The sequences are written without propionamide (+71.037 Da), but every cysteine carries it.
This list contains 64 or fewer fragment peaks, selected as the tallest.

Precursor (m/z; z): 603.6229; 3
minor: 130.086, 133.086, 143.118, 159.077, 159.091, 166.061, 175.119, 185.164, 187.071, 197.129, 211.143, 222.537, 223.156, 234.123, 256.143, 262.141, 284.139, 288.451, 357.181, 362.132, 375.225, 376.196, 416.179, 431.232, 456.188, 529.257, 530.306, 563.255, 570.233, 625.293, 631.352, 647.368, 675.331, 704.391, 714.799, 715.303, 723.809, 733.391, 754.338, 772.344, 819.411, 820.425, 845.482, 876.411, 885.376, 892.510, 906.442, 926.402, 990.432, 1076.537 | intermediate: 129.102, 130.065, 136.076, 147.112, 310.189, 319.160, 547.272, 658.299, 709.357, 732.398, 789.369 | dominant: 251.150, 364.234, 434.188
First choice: LHIPWGDNSNQLN[Deamidated]GDK
P(correct): 0.99
Elemental formula: C78H117N23O27 | Calculated mass: 1807.8489 Da | Mass error: -1.1 ppm | Intensity explained: 63% | Backbone bonds with an ion: 13 of 15
Explained peaks:
y1 147.112
y2 262.141
y3 319.160
y4 434.188
y5 547.272
y6 675.331
y7 789.369
y8 876.411
y9 990.432
b2 251.150
b3 364.234
b5 647.368
b6 704.391
b7 819.411
y1-H2O 129.102
y1-NH3 130.086
y4-H2O 416.179
y5-H2O 529.257
y6-NH3 658.299
y7-NH3 772.344
y13-NH3^2 714.799
a2 223.156
internal IP 211.143
internal PW-CO 256.143
internal PW 284.139
internal PWGD 456.188
internal PWGDN 570.233
immonium W 159.091
y13-NH3^2 M+1 715.303

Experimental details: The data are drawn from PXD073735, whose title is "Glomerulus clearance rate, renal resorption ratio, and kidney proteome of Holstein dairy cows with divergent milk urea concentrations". The sample analysed here came from Bos taurus. Sample details: strain: German Holstein; material: kidney cortex and medulla; medium: total mixed ration, 15% crude protein. Proteins were digested with trypsin. These spectra were measured on Q Exactive HF.